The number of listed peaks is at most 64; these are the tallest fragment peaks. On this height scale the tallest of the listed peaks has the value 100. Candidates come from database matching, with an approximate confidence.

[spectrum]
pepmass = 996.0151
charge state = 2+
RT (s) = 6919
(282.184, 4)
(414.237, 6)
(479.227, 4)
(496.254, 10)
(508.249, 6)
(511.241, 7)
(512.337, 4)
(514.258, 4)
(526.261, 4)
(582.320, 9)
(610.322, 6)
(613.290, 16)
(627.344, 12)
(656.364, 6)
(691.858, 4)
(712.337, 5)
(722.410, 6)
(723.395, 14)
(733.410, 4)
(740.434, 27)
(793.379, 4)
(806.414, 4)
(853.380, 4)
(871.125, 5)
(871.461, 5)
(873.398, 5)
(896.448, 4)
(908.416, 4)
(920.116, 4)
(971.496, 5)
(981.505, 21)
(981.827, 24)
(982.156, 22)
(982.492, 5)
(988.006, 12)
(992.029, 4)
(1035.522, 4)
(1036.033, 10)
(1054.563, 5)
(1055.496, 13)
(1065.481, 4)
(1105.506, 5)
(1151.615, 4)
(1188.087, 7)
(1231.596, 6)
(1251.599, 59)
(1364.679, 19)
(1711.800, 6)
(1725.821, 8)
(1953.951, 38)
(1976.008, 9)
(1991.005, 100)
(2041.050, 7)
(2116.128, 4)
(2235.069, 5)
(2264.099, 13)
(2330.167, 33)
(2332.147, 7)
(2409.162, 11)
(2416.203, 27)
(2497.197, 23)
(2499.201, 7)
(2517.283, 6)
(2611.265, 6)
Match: ISVNNVLPVFDNLM[+31.9898]QQK, 0.40
Identified fragments: y10 1251.599, b7 740.434, y11 1364.679, b7-NH3 723.395, y8 1055.496, b6 627.344, b5-NH3 511.241, b7-H2O 722.410, b4 414.237, b6-NH3 610.322, b3-H2O 282.184, y6 793.379, y7 908.416

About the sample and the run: Organism of origin: Homo sapiens. Experimental condition: material: esophageal biopsy. Digestion of the proteins employed trypsin. Instrument: timsTOF Pro 2.